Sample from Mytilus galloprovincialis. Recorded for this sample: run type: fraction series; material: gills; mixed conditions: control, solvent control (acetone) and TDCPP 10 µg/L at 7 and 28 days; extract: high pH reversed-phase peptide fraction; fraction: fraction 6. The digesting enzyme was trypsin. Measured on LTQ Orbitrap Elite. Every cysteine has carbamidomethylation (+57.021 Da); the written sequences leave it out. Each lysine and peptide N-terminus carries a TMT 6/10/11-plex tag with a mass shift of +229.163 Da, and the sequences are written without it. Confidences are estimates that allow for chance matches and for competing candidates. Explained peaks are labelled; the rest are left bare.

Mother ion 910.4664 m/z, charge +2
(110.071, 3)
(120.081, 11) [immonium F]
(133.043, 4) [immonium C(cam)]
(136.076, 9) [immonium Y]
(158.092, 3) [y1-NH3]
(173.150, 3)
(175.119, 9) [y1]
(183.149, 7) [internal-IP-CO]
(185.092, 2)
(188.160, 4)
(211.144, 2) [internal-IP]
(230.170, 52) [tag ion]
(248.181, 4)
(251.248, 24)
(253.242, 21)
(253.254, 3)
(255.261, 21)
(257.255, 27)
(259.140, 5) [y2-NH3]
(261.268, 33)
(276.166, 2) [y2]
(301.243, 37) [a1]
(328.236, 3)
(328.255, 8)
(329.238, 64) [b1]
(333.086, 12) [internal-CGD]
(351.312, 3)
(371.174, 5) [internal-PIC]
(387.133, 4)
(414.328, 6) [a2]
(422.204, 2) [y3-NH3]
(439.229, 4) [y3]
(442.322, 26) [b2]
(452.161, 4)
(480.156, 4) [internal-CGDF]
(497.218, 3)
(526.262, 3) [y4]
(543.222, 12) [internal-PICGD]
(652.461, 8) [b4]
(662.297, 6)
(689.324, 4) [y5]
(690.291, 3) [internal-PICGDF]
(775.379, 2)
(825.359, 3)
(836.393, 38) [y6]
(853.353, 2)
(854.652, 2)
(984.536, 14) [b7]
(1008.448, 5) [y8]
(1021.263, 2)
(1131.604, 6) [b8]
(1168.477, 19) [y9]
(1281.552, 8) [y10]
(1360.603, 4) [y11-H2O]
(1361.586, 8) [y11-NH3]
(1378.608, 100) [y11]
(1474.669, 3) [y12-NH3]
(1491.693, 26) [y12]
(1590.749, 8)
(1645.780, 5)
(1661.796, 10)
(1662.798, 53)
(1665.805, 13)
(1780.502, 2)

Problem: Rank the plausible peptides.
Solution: VIPICGDFYSYTR
Probability: 99%

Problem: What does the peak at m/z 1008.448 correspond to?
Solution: m/z 1008.448 is due to y8, that is, the last 8 residues (GDFYSYTR), charge 1+.